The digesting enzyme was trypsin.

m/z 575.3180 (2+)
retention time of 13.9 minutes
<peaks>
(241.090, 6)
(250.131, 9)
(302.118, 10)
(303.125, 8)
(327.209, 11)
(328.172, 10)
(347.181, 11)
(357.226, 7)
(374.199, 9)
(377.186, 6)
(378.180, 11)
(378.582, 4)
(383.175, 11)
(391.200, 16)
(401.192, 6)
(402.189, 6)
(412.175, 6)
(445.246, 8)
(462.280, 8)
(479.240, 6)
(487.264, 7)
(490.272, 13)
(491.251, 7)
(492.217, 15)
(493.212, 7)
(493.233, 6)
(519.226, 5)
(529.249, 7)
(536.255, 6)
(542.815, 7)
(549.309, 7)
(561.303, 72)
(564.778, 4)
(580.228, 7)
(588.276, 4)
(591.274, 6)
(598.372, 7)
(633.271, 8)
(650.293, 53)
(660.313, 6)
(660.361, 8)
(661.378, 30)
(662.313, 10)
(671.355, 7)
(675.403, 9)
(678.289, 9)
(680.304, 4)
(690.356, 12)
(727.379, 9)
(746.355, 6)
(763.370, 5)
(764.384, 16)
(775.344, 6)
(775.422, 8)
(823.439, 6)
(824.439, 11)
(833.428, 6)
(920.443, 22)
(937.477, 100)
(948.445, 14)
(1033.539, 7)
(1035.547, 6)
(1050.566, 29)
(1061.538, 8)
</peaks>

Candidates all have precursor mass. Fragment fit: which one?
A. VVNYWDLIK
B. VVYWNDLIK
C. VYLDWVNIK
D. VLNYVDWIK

Answer: D

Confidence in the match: 0.99
Peak assignments: {"y7": 937.477, "y4": 561.303, "y8": 1050.566, "y7-NH3": 920.443, "int LNY": 391.200, "b4": 490.272, "b3": 327.209, "y5": 660.361, "y8-NH3": 1033.539, "int NYV": 377.186, "y6": 823.439}